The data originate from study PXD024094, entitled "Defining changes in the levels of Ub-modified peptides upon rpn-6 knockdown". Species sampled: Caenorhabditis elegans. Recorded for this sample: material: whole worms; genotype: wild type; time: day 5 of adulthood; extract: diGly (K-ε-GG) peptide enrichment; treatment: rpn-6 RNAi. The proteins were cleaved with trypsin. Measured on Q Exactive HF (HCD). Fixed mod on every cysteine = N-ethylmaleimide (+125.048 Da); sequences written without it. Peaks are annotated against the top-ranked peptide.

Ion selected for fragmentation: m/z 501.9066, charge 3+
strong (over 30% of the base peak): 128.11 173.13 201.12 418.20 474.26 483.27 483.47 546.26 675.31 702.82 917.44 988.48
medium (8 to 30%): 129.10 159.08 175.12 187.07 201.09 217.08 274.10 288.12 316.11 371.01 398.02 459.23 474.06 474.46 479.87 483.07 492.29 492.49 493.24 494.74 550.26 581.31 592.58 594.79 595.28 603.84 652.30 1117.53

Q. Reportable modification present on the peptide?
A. Yes, list a diglycine remnant of ubiquitin on K7.

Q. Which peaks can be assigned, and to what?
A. 175.12 [y1]; 418.20 [y3]; 546.26 [y4]; 675.31 [y5]; 917.44 [y6]; 459.23 [y6²⁺]; 988.48 [y7]; 494.74 [y7²⁺]; 1117.53 [y8]; 594.79 [y9²⁺]; 652.30 [y10²⁺]; 702.82 [y11²⁺]; 201.12 [b2]; 550.26 [y8-H2O²⁺]; 173.13 [a2]; 159.08 [internal DA-CO]; 187.07 [internal DA]; 201.09 [internal AE]; 217.08 [internal TD]; 288.12 [internal TDA]; 316.11 [internal DAE]

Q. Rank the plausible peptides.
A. VTDAEAK[+114.0429]EQNER
Match confidence: 99%

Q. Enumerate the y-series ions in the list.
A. y1, y3, y4, y5, y6, y7, y8, y9, y10 and y11.

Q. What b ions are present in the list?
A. b2.